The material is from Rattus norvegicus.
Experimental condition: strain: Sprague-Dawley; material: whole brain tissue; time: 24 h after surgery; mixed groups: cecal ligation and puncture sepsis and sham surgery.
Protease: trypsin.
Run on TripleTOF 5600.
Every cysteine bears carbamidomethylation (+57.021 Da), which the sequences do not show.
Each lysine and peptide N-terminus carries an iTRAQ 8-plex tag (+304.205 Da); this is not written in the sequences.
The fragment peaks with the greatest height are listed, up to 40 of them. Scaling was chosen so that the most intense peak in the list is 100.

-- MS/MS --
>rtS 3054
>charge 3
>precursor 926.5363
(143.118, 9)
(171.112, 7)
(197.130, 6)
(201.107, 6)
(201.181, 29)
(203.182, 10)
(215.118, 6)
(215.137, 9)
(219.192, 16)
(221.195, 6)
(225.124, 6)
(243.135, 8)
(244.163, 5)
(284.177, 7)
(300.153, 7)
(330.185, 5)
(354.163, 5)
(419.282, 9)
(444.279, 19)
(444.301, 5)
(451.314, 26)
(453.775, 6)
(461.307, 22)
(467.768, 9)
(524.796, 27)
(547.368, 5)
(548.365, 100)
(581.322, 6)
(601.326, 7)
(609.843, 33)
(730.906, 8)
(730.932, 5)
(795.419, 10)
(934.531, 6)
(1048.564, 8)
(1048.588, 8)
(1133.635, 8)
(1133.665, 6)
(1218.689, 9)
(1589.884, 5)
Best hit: RPFTQNLGLEELGIELDPK
Chance of being right: 0.90
Close rivals: none in contention
PTMs: only the fixed ones
Monoisotopic mass: 2776.5585 Da
Intensity explained: 61%
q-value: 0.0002
Observed mass: 2776.587 Da
Assigned peaks:
548.365  y2
609.843  b8++
524.796  b6++
451.314  y1
461.307  b1
795.419  b11++
467.768  b5++
143.118  LG-CO internal
1218.689  b8
730.906  b10++
1048.588  b6
171.112  LG internal
601.326  b8-NH3++
300.153  GLE internal
934.531  b5
581.322  b7++
1589.884  b11